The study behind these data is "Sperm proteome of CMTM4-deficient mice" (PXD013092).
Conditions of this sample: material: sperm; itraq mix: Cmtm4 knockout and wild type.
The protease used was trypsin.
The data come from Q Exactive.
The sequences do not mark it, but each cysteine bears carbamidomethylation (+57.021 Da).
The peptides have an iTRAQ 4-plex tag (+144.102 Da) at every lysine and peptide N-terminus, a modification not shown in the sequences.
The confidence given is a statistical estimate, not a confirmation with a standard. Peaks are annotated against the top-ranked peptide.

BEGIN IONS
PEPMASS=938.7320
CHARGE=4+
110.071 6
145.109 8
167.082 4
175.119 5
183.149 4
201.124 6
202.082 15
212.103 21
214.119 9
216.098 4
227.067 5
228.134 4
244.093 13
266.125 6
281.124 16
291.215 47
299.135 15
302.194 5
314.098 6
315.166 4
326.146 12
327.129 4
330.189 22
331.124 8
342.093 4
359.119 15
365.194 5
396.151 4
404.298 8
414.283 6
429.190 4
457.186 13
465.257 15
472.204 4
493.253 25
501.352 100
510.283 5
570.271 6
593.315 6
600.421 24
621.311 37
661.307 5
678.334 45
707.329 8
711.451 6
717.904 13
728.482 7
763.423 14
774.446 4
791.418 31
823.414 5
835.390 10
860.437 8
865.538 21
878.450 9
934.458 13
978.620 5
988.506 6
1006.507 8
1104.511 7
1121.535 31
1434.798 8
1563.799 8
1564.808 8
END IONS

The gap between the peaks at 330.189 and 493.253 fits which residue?
The gap amounts to 163.064; the matching residue is tyrosine (Y) at residue mass 163.063.

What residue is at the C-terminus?
It is lysine (K).

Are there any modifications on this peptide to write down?
No modification to report.

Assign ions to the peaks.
[(501.352, "y3"), (291.215, "y1"), (678.334, "b5"), (621.311, "b4"), (791.418, "b6"), (1121.535, "b9"), (493.253, "b3"), (600.421, "y4"), (330.189, "b2"), (865.538, "y6"), (212.103, "int. PN"), (281.124, "int. PNS-18"), (299.135, "int. PNS"), (202.082, "int. NS"), (465.257, "a3"), (359.119, "int. DQD"), (763.423, "a6"), (717.904, "y11(2+)"), (244.093, "int. QD"), (457.186, "int. PNNM"), (326.146, "int. PNN"), (878.450, "b7"), (404.298, "y2"), (145.109, "whole tag"), (707.329, "int. PNNMIH"), (331.124, "int. SQD"), (1006.507, "b8"), (860.437, "b7-18"), (1434.798, "y11"), (1104.511, "b9-17"), (728.482, "y5"), (266.125, "int. HQ"), (570.271, "int. PNNMI"), (593.315, "a4"), (711.451, "y5-17"), (201.124, "int. LS"), (110.071, "immonium H"), (988.506, "b8-18"), (302.194, "a2"), (365.194, "int. HQV"), (978.620, "y7"), (661.307, "b5-17"), (216.098, "int. SQ"), (472.204, "int. LDQD"), (315.166, "int. NSL"), (327.129, "int. DPN"), (228.134, "int. NL"), (774.446, "y12(2+)")]

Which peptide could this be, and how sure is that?
GQYQGLSQDPNSLSNLDQDLPNNMIHQVPIK
Probability correct: 99%
Could also be: none

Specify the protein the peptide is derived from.
UDP-glucose:glycoprotein glucosyltransferase 1 (Uggt1, Q6P5E4), residues 1436 to 1466.